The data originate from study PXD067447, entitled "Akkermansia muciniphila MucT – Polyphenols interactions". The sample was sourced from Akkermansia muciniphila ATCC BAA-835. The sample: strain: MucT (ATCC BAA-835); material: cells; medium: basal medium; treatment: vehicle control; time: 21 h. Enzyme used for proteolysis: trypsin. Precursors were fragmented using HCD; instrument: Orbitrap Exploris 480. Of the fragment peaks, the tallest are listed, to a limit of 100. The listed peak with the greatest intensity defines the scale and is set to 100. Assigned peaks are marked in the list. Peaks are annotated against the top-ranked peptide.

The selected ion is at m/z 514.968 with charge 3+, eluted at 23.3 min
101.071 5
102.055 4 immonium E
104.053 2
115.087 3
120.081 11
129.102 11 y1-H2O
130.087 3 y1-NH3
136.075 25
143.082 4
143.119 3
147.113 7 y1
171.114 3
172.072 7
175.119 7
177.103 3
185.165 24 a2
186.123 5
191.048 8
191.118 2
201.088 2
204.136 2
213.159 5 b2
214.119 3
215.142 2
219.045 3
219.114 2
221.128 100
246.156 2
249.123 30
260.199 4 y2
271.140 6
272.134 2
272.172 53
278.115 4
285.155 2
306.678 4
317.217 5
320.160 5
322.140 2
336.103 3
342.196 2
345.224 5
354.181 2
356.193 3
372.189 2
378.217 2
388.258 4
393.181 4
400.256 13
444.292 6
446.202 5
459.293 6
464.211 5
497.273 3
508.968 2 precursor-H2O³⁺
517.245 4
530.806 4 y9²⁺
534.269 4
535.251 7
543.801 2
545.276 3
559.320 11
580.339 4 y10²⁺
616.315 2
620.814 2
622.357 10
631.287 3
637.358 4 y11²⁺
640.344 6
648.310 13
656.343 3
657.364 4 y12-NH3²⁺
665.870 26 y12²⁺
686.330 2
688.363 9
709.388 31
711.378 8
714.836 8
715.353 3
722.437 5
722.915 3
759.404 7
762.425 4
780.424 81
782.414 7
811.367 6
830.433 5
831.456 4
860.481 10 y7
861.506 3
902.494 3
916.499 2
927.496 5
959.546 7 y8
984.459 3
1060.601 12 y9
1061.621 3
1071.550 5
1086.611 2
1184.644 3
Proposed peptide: VIGNVTVTDRVELK 0.90
PTMs: none
Bonds covered: 8 of 13
Order taken from the database: V1-I2, T8-E12
Likely co-fragmented peptide: TFASYAAAVK, 2+, precursor 514.78. Ions: 249.123 is b2, 317.217 is y3, 320.160 is b3, 388.258 is y4, 459.293 is y5, 622.357 is y6, 709.388 is y7, 780.424 is y8, 927.496 is y9